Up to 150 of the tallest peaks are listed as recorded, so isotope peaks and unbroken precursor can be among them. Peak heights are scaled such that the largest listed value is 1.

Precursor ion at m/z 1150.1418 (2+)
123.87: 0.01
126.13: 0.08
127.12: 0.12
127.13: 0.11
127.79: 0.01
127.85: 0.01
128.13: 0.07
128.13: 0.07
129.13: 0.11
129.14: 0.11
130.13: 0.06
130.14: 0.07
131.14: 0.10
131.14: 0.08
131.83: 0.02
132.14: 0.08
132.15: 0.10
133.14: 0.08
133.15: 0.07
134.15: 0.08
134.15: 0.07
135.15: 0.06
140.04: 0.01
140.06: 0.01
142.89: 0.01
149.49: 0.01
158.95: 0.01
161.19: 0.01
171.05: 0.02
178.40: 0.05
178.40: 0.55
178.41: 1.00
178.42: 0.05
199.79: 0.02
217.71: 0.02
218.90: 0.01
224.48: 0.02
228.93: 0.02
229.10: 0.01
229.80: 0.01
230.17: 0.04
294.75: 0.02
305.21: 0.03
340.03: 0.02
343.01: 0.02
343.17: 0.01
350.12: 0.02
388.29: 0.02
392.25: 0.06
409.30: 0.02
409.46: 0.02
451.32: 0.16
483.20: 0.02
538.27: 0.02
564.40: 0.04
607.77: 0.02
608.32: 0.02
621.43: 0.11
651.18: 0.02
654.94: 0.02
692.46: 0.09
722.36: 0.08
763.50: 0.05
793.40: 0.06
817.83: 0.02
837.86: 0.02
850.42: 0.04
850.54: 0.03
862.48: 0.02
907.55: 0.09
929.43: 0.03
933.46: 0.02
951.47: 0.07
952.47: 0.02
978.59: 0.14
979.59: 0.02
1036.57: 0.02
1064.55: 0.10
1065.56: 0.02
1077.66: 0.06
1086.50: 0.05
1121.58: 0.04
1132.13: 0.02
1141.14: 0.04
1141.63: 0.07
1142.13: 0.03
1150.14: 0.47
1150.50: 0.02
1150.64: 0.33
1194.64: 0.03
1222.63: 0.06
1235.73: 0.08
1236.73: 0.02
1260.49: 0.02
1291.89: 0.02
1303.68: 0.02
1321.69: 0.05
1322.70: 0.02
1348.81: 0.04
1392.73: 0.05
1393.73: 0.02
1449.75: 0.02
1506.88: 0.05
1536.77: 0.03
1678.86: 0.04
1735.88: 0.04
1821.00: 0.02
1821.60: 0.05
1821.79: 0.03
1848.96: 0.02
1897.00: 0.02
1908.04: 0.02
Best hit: (tmtpro)-SSENAGTLGTVAGSAAGLK(tmtpro) (0.99)
Calculated mass: 2298.2676 Da; Error: +0.6 ppm; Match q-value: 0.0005; Protein match: Multifunctional protein CAD (CAD, P27708); Species: Homo sapiens; Specificity: one end was not made by the enzyme; Order not shown by the fragments: none
Explained peaks: 126.13 = reporter ion; 127.12 = reporter ion; 127.13 = reporter ion; 128.13 = reporter ion; 128.13 = reporter ion; 129.13 = reporter ion; 129.14 = reporter ion; 130.13 = reporter ion; 130.14 = reporter ion; 131.14 = reporter ion; 131.14 = reporter ion; 132.14 = reporter ion; 132.15 = reporter ion; 133.14 = reporter ion; 133.15 = reporter ion; 134.15 = reporter ion; 134.15 = reporter ion; 135.15 = reporter ion; 305.21 = tag ion; 392.25 = b(1); 451.32 = y(1); 564.40 = y(2); 608.32 = b(3); 621.43 = y(3); 692.46 = y(4); 722.36 = b(4); 763.50 = y(5); 793.40 = b(5); 850.42 = b(6); 850.54 = y(6); 907.55 = y(7); 933.46 = b(7)-H2O; 951.47 = b(7); 952.47 = b(7) isotope; 978.59 = y(8); 979.59 = y(8) isotope; 1036.57 = a(8); 1064.55 = b(8); 1065.56 = b(8) isotope; 1077.66 = y(9); 1121.58 = b(9); 1141.14 = p-H2O 2+; 1141.63 = p-NH3 2+; 1142.13 = p-NH3 2+ isotope; 1150.14 = p 2+; 1150.64 = p 2+ isotope; 1194.64 = a(10); 1222.63 = b(10); 1235.73 = y(11); 1236.73 = y(11) isotope; 1303.68 = b(11)-H2O; 1321.69 = b(11); 1322.70 = b(11) isotope; 1348.81 = y(12); 1392.73 = b(12); 1393.73 = b(12) isotope; 1449.75 = b(13); 1506.88 = y(14); 1536.77 = b(14); 1678.86 = b(16); 1735.88 = b(17); 1821.00 = y(17); 1848.96 = b(18); 1908.04 = y(18)

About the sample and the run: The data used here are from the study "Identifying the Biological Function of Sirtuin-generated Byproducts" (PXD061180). The sample derives from Homo sapiens. Sample conditions: strain: HCT116; material: cell lysate; extract: soluble fraction after 48-58 °C heat gradient; multiplexed treatments: water control, O-acetyl-ADP-ribose, ADP-ribose, nicotinamide, NAD, AMP (1 mM each). Peptides were produced with trypsin as the protease. Instrument: Orbitrap Fusion Lumos, HCD.